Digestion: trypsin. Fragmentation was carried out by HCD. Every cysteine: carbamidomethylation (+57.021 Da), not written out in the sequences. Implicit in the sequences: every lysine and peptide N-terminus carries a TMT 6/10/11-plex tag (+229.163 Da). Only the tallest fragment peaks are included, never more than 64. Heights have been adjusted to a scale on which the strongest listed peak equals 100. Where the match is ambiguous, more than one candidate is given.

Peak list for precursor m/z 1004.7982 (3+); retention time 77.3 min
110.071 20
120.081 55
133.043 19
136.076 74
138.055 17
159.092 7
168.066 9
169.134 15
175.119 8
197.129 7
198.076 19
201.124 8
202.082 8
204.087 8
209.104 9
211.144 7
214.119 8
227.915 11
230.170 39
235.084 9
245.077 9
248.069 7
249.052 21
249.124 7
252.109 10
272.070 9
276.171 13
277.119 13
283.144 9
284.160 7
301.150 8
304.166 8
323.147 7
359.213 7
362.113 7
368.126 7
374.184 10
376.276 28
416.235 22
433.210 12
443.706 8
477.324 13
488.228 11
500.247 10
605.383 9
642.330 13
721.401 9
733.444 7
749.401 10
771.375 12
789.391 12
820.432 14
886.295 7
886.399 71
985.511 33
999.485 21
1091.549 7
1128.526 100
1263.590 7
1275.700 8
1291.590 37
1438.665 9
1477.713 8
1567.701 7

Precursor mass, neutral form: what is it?
The value is 3011.373 Da, the product of (m/z − 1.00728) and 3.

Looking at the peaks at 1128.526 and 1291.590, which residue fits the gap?
The separation is 163.064, consistent with tyrosine (Y) at residue mass 163.063.

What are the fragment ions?
374.18 = y3+; 488.23 = y4+; 789.39 = y7+; 985.51 = y9+; 416.24 = b2+; 642.33 = b4+; 771.38 = b5+; 886.40 = b6+; 999.49 = b7+; 1128.53 = b8+; 1291.59 = b9+; 1438.67 = b10+; 1567.70 = b11+; 1263.59 = a9+; 169.13 = internal VP-CO; 197.13 = internal VP; 202.08 = internal SN; 209.10 = internal HA; 214.12 = internal NV; 245.08 = internal ED; 248.07 = internal CS; 249.12 = internal FE-CO; 252.11 = internal NH; 277.12 = internal FE; 284.16 = internal PVS; 301.15 = internal SNV; 323.15 = internal NHA; 362.11 = internal CSN; 110.07 = imm. H; 120.08 = imm. F; 133.04 = imm. C(cam); 136.08 = imm. Y; 230.17 = tag ion

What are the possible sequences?
GEPEEDLEYFECSNVPVSTINHAF, confident, 99%

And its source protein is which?
Transforming acidic coiled-coil-containing protein 1 (TACC1, O75410), residues 525 to 548.

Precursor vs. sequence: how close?
The calculated m/z equals 1004.7972; accordingly, the error equals +1.0 ppm.